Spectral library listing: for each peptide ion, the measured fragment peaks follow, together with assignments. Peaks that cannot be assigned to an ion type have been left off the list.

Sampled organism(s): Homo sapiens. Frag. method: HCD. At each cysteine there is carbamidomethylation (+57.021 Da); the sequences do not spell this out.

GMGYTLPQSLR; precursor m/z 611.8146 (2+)
(136.075,159) imm(Y)
(161.074,107) a2
(175.119,65) y1
(189.069,115) b2
(193.097,92) int(GY-CO)
(221.091,23) int(GY)
(226.119,35) int(PQ)
(246.090,96) b3
(288.202,22) y2
(300.676,52) y5^2+
(304.129,68) int(GYT-H2O)
(313.149,17) int(PQS)
(322.138,49) int(GYT)
(375.235,38) y3
(381.158,78) a4
(409.151,15) b4
(486.265,15) y4-NH3
(492.190,19) b5-H2O
(503.295,34) y4
(582.335,22) y5-H2O
(583.319,62) y5-NH3
(600.345,999) y5
(605.273,64) b6-H2O
(713.429,240) y6
(814.476,459) y7
(977.544,39) y8
(1016.555,27) y9-H2O
(1034.561,195) y9
Confidence in the match: almost certain, 99%

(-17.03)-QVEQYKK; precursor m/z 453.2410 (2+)
(129.103,490) y1-H2O
(130.087,196) y1-NH3
(136.076,104) imm(Y)
(147.113,334) y1
(183.113,999) a2
(211.108,283) b2
(240.098,147) int(EQ-H2O)
(257.197,71) y2-H2O
(258.109,168) int(EQ)
(258.181,33) y2-NH3
(275.208,228) y2
(283.669,33) y4^2+
(292.131,30) int(QY)
(292.166,219) int(YK)
(312.155,38) a3
(339.185,295) y5-H2O^2+
(340.151,223) b3
(348.191,61) y5^2+
(357.176,123) int(VEQ)
(397.725,29) y6^2+
(438.273,328) y3
(444.235,79) precursor-H2O^2+
(444.729,141) precursor-NH3^2+
(468.209,183) b4
(548.322,95) y4-H2O
(549.308,235) y4-NH3
(566.331,237) y4
(631.271,39) b5
(677.362,151) y5-H2O
(695.372,295) y5
Confidence in the match: almost certain, 99%

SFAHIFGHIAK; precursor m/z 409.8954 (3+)
(110.072,284) imm(H)
(120.082,474) imm(F)
(129.103,178) y1-H2O
(130.087,98) y1-NH3
(147.114,114) y1
(181.109,89) int(AH-CO)
(191.119,87) int(FA-CO)
(201.125,75) y2-NH3
(207.114,999) a2
(209.105,420) int(AH)
(218.151,184) y2
(219.114,47) int(FA)
(223.157,124) int(HI-CO)
(235.108,179) b2
(251.151,136) int(HI)
(322.189,123) int(AHI)
(331.236,93) y3
(331.861,68) y9^3+
(342.157,107) int(FGH)
(356.172,75) int(FAH)
(380.884,50) y10^3+
(415.212,43) a4
(443.202,59) b4
(449.225,65) b8^2+
(455.243,130) int(HIFG)
(461.769,249) y8^2+
(497.289,193) y9^2+
(525.318,119) y5
(570.823,36) y10^2+
(571.328,40) y10^2+ isotope
(672.386,342) y6
(760.383,39) b7
(785.470,327) y7
Confidence in the match: almost certain, 99%

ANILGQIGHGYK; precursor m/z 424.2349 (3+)
(101.071,108) imm(Q)
(110.072,71) imm(H)
(129.102,144) y1-H2O
(130.087,112) y1-NH3
(136.076,40) imm(Y)
(143.118,41) int(LG-CO)
(147.113,174) y1
(158.093,83) a2
(169.061,380) b2-NH3
(171.113,58) int(LG)
(186.088,999) b2
(195.088,62) int(GH)
(199.181,191) int(IL-CO)
(200.140,156) int(NI-CO)
(227.176,54) int(IL)
(228.134,53) int(NI)
(252.109,49) int(GHG)
(271.177,49) a3
(282.144,48) b3-NH3
(299.172,218) b3
(310.176,36) y2
(337.684,34) y6^2+
(367.197,139) y3
(393.202,163) y7-NH3^2+
(415.172,29) int(GHGY)
(421.713,64) y8-NH3^2+
(430.225,255) y8^2+
(478.256,33) y9-NH3^2+
(486.767,157) y9^2+
(504.257,105) y4
(561.278,381) y5
(674.363,372) y6
(785.398,48) y7-NH3
(802.423,34) y7
(842.419,56) y8-NH3
(859.443,374) y8
(972.528,101) y9
Confidence in the match: almost certain, 99%